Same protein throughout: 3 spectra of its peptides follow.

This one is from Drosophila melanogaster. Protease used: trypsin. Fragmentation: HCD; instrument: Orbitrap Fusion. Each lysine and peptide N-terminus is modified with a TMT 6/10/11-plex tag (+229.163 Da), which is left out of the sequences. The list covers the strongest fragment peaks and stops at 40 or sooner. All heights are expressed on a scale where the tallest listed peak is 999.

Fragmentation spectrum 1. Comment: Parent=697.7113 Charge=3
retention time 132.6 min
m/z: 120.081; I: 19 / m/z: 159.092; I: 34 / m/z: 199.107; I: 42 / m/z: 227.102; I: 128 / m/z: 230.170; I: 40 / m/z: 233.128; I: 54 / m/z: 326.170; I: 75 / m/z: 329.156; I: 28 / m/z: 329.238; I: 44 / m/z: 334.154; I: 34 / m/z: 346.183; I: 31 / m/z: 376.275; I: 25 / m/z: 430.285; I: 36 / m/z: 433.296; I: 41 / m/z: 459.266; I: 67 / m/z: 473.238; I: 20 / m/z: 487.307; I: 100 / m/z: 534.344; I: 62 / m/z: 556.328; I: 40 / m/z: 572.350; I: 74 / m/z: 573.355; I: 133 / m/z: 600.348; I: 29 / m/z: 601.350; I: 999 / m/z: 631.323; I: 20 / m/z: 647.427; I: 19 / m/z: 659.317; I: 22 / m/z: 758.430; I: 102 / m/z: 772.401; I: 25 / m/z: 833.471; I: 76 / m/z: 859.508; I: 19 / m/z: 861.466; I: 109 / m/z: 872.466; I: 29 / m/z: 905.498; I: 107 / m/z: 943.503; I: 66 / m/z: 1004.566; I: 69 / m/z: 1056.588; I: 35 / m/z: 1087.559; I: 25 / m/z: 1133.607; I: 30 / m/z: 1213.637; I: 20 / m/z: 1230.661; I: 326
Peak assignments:
* 601.350 = b4
* 1230.661 = y10
* 573.355 = a4
* 227.102 = int(PE)
* 861.466 = b6
* 905.498 = y7
* 758.430 = y6
* 487.307 = b3
* 833.471 = a6
* 326.170 = int(PEV)
* 572.350 = y5
* 1004.566 = y8
* 459.266 = y4
* 329.238 = b1
* 199.107 = int(PE-28)
* 230.170 = cleaved tag
* 430.285 = b2
* 334.154 = int(FW)
* 159.092 = immonium W
* 346.183 = y3
* 1133.607 = y9
* 329.156 = y3-17
* 1087.559 = b8
* 772.401 = int(PEVFWL)
* 659.317 = int(PEVFW)
* 1213.637 = y10-17
* 473.238 = int(PEVF)
* 120.081 = immonium F
Suggested sequence: VTGNPYPEVFWLINGR
ID confidence: very strong
Another precursor seems to contribute: NQIDTAALIEM(+15.99)LTGK, charge 3, m/z 698.06; its peaks: y1 376.275, y2 433.296, y3 534.344, y4 647.427, b6 872.466, b7 943.503, b8 1056.588

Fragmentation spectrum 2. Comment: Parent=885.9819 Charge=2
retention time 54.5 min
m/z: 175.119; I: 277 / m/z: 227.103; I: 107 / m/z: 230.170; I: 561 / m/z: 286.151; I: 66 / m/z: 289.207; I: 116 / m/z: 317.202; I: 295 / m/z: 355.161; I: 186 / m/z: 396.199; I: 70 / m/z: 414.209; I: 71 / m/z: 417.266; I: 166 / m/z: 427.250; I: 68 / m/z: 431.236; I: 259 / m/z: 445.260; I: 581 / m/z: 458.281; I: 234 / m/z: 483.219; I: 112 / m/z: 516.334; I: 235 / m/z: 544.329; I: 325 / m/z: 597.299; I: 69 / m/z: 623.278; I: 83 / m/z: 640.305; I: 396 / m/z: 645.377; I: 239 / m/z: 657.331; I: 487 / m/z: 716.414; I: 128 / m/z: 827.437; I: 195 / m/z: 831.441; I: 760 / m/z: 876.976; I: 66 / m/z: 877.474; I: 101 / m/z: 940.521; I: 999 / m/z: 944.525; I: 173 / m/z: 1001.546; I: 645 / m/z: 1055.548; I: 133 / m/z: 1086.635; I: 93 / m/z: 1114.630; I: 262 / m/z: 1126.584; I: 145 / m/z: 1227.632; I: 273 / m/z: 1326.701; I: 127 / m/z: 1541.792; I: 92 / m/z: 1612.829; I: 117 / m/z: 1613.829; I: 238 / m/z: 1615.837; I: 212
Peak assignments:
* 940.521 = y8
* 831.441 = b6
* 1001.546 = b8
* 445.260 = b2
* 230.170 = cleaved tag
* 657.331 = y5
* 640.305 = y5-17
* 544.329 = b3
* 317.202 = b1
* 175.119 = y1
* 1227.632 = y11
* 1114.630 = b9
* 431.236 = y3
* 645.377 = b4
* 516.334 = a3
* 827.437 = y7
* 355.161 = int(PEQ)
* 944.525 = b7
* 417.266 = a2
* 1126.584 = y10
* 1055.548 = y9
* 716.414 = b5
* 1326.701 = y12
* 289.207 = a1
* 483.219 = int(PEQQ)
* 227.103 = int(PE)
* 877.474 = parent-17(2+)
* 1086.635 = a9
* 414.209 = y3-17
* 427.250 = b2-18
* 876.976 = parent-18(2+)
* 286.151 = y2-17
Suggested sequence: SQVTADLGIPEQQR
ID confidence: very strong

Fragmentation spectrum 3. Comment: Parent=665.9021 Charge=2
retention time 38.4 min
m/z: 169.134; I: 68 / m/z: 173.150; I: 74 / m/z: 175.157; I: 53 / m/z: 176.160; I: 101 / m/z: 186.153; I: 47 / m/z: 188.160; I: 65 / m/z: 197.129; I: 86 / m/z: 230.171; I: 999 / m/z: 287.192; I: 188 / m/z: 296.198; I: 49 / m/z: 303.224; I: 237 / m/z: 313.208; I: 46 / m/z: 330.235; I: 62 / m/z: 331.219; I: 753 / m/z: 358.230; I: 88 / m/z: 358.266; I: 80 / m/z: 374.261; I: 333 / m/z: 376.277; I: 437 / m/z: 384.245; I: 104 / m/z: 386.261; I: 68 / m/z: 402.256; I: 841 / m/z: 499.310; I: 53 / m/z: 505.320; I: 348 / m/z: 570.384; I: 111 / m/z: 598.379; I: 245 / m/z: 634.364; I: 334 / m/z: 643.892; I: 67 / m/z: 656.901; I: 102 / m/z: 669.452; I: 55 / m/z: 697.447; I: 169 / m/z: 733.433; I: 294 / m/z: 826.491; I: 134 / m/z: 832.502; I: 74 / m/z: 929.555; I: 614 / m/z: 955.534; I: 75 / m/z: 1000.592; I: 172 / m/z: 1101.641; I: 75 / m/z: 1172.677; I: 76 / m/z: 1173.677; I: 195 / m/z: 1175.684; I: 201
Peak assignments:
* 230.171 = cleaved tag
* 402.256 = b2
* 331.219 = b1
* 929.555 = y6
* 376.277 = y1
* 505.320 = y2
* 634.364 = y3
* 374.261 = a2
* 733.433 = y4
* 598.379 = b4
* 303.224 = a1
* 1000.592 = y7
* 697.447 = b5
* 826.491 = b6
* 570.384 = a4
* 384.245 = b2-18
* 656.901 = parent-18(2+)
* 197.129 = int(PV)
* 358.266 = y1-18
* 955.534 = b7
* 832.502 = y5
* 169.134 = int(PV-28)
* 669.452 = a5
* 499.310 = b3
* 296.198 = int(PVV)
Suggested sequence: TAPVVEEK
ID confidence: very strong

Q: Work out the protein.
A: Titin (sls, Q9I7U4).